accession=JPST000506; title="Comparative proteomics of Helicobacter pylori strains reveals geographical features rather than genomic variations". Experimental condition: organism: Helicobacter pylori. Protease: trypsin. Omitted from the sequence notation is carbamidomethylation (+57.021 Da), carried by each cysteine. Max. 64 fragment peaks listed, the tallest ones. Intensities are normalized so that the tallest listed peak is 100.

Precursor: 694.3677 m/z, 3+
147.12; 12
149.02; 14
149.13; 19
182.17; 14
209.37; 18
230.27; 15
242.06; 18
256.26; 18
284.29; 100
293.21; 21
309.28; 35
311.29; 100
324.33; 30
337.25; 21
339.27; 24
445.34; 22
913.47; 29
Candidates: no confident match